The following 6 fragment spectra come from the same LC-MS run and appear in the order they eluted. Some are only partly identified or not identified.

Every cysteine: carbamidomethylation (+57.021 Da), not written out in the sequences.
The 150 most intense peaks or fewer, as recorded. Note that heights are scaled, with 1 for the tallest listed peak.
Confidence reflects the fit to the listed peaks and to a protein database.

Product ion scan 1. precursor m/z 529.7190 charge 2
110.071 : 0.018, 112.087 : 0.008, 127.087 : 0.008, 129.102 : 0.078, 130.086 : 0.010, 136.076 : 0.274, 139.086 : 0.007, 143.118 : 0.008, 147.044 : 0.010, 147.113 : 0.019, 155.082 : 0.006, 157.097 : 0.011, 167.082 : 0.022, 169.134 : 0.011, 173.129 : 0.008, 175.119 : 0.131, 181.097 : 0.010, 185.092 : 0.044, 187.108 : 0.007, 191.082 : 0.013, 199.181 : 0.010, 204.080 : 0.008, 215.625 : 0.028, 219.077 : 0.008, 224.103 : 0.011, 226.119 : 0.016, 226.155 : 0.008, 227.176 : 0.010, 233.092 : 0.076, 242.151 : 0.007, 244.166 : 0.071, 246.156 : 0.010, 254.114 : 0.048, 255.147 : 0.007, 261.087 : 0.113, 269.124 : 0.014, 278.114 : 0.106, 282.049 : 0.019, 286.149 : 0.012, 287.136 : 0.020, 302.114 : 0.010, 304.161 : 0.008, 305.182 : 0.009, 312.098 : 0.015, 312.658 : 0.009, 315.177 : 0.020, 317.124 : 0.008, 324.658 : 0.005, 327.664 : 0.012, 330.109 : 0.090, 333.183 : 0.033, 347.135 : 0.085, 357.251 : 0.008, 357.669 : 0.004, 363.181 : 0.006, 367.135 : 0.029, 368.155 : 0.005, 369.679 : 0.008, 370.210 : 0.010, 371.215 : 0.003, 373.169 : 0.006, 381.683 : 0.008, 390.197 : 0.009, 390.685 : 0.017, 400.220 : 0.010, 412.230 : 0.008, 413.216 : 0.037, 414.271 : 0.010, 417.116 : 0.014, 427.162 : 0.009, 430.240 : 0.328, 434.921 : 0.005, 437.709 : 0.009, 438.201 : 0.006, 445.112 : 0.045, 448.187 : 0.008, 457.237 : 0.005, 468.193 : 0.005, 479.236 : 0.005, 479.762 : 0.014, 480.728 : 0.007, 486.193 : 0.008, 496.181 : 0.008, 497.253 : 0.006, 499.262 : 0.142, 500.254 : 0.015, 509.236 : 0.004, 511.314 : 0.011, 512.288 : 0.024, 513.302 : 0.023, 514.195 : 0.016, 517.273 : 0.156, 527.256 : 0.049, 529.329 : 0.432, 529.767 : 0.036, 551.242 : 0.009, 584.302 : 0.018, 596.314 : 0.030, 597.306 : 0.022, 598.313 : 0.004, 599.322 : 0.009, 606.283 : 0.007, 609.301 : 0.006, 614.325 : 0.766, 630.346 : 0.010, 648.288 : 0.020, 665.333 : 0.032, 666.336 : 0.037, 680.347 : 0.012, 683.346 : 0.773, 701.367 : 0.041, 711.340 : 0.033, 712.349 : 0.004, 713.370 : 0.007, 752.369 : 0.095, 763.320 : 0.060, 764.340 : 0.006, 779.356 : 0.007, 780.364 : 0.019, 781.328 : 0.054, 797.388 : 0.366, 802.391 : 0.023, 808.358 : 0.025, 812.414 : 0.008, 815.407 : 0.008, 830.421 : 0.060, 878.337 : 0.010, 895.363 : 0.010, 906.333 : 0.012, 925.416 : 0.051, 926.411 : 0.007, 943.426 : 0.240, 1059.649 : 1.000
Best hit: YNS[Phospho]PSPSAR
Posterior probability: 99%
Other candidates: none found
Modified residues: phosphorylation on S3
Calculated mass: 1057.4230 Da
Cleavages seen: 7 of 8
Annotation:
m/z 175.119: y1
m/z 246.156: y2
m/z 430.240: y4
m/z 215.625: y4++
m/z 517.273: y5
m/z 614.325: y6
m/z 781.328: y7
m/z 895.363: y8
m/z 448.187: y8++
m/z 278.114: b2
m/z 445.112: b3
m/z 315.177: y3-H2O
m/z 412.230: y4-H2O
m/z 413.216: y4-NH3
m/z 499.262: y5-H2O
m/z 596.314: y6-H2O
m/z 597.306: y6-NH3
m/z 683.346: y7-H3PO4
m/z 763.320: y7-H2O
m/z 797.388: y8-H3PO4
m/z 878.337: y8-NH3
m/z 261.087: b2-NH3
m/z 347.135: b3-H3PO4
m/z 417.116: a3
m/z 480.728: parent-H3PO4++
m/z 157.097: internal PS-CO
m/z 167.082: internal PS-H2O
m/z 185.092: internal PS
m/z 282.049: internal NS[Phospho]
m/z 112.087: Imm-R-NH3
m/z 136.076: Imm-Y
m/z 598.313: y6-NH3 isotope

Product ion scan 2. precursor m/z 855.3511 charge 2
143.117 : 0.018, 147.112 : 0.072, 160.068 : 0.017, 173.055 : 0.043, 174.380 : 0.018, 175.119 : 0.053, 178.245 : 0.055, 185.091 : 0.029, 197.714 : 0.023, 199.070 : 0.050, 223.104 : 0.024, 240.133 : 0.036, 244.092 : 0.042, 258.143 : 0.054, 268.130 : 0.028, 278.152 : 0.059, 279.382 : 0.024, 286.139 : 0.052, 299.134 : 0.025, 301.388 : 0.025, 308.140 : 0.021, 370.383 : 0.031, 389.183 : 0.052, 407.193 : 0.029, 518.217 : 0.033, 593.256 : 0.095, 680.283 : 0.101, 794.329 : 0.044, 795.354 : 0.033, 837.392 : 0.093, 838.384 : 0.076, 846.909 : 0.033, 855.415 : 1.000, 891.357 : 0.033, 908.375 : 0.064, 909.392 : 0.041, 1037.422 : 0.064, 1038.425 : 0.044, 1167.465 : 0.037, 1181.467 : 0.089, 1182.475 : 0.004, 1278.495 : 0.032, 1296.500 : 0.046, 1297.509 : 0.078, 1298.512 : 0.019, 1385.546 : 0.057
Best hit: N[Deamidated]GLQDGSENNSGEEMK
Posterior probability: 90%
Other candidates: none found
Modified residues: deamidation on N1
Calculated mass: 1708.6846 Da
Cleavages seen: 12 of 15
Annotation:
m/z 147.112: y1
m/z 278.152: y2
m/z 407.193: y3
m/z 593.256: y5
m/z 680.283: y6
m/z 794.329: y7
m/z 908.375: y8
m/z 1037.422: y9
m/z 1181.467: y11
m/z 1296.500: y12
m/z 173.055: b2
m/z 286.139: b3
m/z 389.183: y3-H2O
m/z 518.217: y4-H2O
m/z 891.357: y8-NH3
m/z 1278.495: y12-H2O
m/z 268.130: b3-H2O
m/z 258.143: a3
m/z 244.092: internal QD
m/z 1038.425: y9 isotope
m/z 1182.475: y11 isotope

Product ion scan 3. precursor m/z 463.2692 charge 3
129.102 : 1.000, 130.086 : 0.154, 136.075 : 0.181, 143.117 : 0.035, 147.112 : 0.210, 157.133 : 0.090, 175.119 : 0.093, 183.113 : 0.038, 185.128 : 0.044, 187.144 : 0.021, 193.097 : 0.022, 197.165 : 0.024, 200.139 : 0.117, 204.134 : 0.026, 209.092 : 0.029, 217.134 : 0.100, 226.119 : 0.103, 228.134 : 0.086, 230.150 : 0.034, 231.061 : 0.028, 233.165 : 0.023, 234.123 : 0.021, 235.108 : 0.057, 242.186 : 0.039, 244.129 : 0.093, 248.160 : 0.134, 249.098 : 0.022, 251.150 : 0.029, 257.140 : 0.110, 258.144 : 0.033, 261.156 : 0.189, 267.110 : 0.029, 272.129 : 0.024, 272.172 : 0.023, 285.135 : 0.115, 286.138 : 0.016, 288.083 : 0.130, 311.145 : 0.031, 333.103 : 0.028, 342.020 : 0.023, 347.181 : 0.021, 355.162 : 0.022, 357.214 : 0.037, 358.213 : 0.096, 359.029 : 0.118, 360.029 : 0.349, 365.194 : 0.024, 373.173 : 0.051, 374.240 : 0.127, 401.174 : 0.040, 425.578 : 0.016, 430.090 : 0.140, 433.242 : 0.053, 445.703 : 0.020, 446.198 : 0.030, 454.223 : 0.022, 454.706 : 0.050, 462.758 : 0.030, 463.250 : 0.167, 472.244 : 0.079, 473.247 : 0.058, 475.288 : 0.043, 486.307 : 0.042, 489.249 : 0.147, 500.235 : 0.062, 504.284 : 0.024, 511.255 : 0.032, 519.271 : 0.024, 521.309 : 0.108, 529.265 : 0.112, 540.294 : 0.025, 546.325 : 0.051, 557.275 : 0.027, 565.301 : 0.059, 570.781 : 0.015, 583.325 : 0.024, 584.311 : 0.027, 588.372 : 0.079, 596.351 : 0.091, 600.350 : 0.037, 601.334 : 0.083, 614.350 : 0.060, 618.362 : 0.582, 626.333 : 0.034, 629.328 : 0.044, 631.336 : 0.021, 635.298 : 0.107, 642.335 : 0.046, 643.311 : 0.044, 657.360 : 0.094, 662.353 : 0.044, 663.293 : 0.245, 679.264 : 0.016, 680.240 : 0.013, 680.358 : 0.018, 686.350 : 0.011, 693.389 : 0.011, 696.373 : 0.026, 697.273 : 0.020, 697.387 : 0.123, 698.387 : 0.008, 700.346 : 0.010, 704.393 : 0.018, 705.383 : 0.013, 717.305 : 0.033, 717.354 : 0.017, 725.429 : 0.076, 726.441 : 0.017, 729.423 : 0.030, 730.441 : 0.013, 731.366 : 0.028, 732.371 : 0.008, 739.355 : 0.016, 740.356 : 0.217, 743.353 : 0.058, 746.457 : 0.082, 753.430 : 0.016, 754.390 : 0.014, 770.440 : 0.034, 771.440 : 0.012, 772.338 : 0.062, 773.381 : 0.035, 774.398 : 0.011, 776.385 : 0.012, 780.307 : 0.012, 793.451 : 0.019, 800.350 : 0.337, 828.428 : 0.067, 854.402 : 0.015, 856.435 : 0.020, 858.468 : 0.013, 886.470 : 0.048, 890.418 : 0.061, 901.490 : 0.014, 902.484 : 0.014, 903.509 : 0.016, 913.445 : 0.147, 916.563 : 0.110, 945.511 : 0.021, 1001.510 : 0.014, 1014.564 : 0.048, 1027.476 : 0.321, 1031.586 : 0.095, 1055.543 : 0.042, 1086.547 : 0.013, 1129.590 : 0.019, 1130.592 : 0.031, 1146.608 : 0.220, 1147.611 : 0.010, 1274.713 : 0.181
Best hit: LKDDGLKPFLNK
Posterior probability: 99%
Other candidates: none found
Modified residues: none
Calculated mass: 1386.7871 Da
Cleavages seen: 11 of 11
Annotation:
m/z 147.112: y1
m/z 261.156: y2
m/z 374.240: y3
m/z 521.309: y4
m/z 618.362: y5
m/z 746.457: y6
m/z 916.563: y8
m/z 1031.586: y9
m/z 1146.608: y10
m/z 1274.713: y11
m/z 425.578: y11+++
m/z 242.186: b2
m/z 357.214: b3
m/z 472.244: b4
m/z 529.265: b5
m/z 770.440: b7
m/z 1014.564: b9
m/z 129.102: y1-H2O
m/z 130.086: y1-NH3
m/z 244.129: y2-NH3
m/z 504.284: y4-NH3
m/z 601.334: y5-NH3
m/z 729.423: y6-NH3
m/z 1129.590: y10-NH3
m/z 565.301: y10-NH3++
m/z 511.255: b5-H2O
m/z 286.138: internal DGL
m/z 288.083: internal DDG
m/z 358.213: internal PFL
m/z 486.307: internal LKPF
m/z 771.440: b7 isotope
m/z 1147.611: y10 isotope

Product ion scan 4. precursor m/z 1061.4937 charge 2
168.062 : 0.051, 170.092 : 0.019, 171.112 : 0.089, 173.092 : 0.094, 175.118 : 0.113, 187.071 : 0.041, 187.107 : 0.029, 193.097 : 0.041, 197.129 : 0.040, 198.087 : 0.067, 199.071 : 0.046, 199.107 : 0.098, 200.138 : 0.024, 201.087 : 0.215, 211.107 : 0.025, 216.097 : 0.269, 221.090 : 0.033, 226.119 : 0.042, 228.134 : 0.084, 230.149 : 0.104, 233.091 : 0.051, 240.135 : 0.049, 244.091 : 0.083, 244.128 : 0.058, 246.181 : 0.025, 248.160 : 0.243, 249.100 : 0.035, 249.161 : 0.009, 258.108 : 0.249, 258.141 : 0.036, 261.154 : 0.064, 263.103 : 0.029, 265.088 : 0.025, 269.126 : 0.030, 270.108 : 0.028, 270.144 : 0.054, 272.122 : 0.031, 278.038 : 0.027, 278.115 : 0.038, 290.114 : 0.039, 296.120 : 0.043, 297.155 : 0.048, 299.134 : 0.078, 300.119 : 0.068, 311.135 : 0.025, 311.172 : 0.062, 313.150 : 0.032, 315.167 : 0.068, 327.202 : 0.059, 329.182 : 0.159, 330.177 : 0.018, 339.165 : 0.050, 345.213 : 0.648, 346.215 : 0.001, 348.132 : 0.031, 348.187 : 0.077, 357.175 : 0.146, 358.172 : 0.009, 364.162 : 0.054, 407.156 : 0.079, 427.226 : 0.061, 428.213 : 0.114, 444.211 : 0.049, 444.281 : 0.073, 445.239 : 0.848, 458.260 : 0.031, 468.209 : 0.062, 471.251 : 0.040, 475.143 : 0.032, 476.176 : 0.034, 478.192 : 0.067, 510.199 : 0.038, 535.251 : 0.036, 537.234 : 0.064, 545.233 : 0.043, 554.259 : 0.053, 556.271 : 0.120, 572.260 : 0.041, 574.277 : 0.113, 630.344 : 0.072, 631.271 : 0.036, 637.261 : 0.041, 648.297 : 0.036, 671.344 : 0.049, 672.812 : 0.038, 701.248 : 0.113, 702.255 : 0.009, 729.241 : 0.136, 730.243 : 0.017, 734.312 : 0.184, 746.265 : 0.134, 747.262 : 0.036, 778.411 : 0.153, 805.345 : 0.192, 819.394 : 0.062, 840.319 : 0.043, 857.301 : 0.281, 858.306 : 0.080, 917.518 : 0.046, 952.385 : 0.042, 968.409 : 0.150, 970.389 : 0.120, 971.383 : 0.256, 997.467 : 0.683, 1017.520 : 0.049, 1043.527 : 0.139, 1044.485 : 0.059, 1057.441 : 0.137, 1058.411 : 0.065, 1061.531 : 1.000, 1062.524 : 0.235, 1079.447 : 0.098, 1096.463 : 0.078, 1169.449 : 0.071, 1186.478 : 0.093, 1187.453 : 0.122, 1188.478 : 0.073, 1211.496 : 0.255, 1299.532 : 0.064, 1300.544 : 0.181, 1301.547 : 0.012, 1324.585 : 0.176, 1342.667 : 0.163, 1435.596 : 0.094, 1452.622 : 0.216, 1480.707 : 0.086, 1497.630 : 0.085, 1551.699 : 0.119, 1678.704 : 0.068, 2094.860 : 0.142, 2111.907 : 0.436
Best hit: AEACCHQLSELNTYVPTK selected as M+1
Posterior probability: 99%
Other candidates: none found
Modified residues: only the fixed ones
Calculated mass: 2119.9667 Da
Cleavages seen: 9 of 17
Annotation:
m/z 248.160: y2
m/z 345.213: y3
m/z 444.281: y4
m/z 201.087: b2
m/z 272.122: b3
m/z 729.241: b6
m/z 857.301: b7
m/z 970.389: b8
m/z 1299.532: b11
m/z 230.149: y2-H2O
m/z 327.202: y3-H2O
m/z 173.092: a2
m/z 244.128: a3
m/z 701.248: a6
m/z 311.172: internal QLS-H2O
m/z 329.182: internal QLS
m/z 339.165: internal ELN-H2O
m/z 357.175: internal ELN
m/z 444.211: internal SELN
m/z 249.161: y2 isotope
m/z 346.215: y3 isotope
m/z 702.255: a6 isotope
m/z 730.243: b6 isotope
m/z 858.306: b7 isotope
m/z 1300.544: b11 isotope
m/z 1301.547: b11 2nd isotope

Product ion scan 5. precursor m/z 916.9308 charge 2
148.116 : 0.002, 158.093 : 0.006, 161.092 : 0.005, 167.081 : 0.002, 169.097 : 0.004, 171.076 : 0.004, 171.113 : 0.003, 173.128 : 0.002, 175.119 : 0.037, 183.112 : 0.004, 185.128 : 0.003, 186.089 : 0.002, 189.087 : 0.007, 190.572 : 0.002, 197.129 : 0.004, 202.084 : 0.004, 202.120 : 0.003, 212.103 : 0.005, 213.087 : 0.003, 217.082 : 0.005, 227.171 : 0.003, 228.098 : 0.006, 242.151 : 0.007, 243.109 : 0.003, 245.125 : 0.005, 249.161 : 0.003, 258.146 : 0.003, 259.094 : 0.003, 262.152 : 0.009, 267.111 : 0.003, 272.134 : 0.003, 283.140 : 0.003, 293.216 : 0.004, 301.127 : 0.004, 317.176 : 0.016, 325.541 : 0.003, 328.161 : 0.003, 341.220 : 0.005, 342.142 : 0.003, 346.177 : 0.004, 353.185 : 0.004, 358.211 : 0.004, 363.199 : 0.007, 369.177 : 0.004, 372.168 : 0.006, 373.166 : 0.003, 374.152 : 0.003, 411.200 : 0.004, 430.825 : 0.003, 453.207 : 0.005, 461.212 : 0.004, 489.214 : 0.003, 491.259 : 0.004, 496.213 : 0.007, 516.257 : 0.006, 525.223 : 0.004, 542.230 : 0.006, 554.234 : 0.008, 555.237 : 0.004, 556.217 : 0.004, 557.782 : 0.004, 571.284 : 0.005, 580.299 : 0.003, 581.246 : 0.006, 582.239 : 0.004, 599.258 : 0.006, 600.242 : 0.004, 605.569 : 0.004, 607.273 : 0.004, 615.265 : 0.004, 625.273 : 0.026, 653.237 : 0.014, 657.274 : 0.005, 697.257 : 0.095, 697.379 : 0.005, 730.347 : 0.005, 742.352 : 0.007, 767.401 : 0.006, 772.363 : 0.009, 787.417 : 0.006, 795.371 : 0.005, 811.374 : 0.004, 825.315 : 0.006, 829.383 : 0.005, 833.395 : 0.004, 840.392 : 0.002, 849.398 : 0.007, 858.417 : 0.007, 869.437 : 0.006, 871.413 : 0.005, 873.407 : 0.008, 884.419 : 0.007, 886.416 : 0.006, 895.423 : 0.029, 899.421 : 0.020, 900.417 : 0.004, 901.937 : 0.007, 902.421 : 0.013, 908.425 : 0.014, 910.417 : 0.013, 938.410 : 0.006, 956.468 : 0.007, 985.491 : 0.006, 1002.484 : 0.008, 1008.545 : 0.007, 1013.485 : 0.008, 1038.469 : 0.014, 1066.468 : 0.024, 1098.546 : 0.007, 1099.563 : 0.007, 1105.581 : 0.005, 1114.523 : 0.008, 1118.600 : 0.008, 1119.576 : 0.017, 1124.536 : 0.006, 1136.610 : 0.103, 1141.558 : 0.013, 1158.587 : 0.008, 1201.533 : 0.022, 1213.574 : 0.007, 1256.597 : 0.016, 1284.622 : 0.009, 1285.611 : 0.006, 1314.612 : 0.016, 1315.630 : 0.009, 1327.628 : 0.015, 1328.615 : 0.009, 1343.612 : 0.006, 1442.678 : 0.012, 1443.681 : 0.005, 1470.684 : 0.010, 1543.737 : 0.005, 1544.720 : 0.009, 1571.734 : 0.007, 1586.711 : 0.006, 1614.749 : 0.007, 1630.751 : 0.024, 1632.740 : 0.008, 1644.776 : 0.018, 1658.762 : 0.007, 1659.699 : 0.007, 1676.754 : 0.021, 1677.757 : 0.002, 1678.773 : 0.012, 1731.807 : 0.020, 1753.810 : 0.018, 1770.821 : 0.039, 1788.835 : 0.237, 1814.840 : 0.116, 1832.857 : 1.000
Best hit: TSGGWADQLQYLQTSR with a sodium ion in place of a proton (+21.982 Da); the site is not settled
Posterior probability: 40%
Other candidates: anything else (60%)
Annotation:
m/z 175.119: y1
m/z 262.152: y2
m/z 363.199: y3
m/z 491.259: y4
m/z 767.401: y6
m/z 1008.545: y8
m/z 1136.610: y9
m/z 1644.776: y14
m/z 1731.807: y15
m/z 189.087: b2
m/z 489.214: b5
m/z 697.257: b7
m/z 825.315: b8
m/z 938.410: b9
m/z 1066.468: b10
m/z 1470.684: b13
m/z 1571.734: b14
m/z 1658.762: b15
m/z 158.093: y1-NH3
m/z 245.125: y2-NH3
m/z 346.177: y3-NH3
m/z 1118.600: y9-H2O
m/z 1119.576: y9-NH3
m/z 1256.597: y10-NH3
m/z 1327.628: y11-NH3
m/z 171.076: b2-H2O
m/z 228.098: b3-H2O
m/z 542.230: b6-H2O
m/z 161.092: a2
m/z 1038.469: a10
m/z 1442.678: a13
m/z 1630.751: a15
m/z 908.425: parent-NH3++
m/z 1832.857: parent
m/z 1443.681: a13 isotope

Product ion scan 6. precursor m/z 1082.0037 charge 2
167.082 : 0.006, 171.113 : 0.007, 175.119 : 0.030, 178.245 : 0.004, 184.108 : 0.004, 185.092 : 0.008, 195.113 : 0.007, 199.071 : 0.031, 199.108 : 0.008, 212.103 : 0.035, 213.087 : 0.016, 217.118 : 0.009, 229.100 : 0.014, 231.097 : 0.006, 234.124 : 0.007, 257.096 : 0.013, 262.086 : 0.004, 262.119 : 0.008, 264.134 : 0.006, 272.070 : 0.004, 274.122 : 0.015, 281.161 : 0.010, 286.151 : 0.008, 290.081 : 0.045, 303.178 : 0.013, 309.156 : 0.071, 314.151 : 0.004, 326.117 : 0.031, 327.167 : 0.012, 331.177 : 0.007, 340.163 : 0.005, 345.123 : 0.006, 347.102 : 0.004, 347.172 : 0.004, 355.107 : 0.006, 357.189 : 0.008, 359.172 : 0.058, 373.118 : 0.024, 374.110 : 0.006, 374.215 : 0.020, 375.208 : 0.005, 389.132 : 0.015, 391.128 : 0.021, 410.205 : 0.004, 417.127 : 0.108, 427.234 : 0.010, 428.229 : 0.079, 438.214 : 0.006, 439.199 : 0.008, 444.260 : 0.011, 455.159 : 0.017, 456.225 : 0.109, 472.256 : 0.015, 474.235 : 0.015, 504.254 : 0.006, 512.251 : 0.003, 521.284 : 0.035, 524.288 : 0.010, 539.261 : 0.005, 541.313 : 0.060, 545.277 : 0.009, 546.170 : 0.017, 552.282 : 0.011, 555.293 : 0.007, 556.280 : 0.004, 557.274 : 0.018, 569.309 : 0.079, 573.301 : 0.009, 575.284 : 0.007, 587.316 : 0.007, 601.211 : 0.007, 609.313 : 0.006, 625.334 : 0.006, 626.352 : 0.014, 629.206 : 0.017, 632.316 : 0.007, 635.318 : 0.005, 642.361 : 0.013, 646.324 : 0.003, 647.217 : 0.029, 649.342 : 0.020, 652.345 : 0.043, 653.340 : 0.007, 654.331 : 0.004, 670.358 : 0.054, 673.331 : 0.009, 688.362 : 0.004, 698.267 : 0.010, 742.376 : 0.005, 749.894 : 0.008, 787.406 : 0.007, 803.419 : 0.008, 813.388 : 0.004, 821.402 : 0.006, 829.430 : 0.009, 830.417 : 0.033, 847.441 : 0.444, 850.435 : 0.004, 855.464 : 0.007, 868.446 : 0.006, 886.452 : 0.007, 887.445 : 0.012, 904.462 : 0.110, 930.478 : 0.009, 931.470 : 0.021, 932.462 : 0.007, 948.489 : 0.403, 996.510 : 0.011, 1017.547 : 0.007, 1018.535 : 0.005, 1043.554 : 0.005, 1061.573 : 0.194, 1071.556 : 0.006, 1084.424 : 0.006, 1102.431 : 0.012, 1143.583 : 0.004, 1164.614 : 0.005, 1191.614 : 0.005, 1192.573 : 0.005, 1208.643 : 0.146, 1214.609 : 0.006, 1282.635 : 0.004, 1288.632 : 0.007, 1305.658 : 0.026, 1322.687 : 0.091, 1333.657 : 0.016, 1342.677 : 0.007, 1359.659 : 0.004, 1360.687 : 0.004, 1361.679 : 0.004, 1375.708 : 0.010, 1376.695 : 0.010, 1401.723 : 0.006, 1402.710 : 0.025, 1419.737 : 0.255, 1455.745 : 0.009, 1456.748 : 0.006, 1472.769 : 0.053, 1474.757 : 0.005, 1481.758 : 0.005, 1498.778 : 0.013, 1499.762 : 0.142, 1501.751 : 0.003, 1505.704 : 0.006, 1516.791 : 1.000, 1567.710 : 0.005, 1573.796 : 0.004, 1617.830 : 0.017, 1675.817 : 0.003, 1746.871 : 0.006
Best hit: unidentified

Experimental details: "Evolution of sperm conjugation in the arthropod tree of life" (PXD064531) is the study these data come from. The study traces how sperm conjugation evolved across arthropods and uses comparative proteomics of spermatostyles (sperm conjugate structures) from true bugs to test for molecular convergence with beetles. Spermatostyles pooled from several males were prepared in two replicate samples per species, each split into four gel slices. Conditions of this sample: organism: Cuerna striata; material: spermatostyles (pooled from several males); extract: SDS-PAGE gel slice, in-gel tryptic digest; fraction: gel slice 2. Digestion: trypsin. These spectra were measured on Orbitrap Fusion Lumos.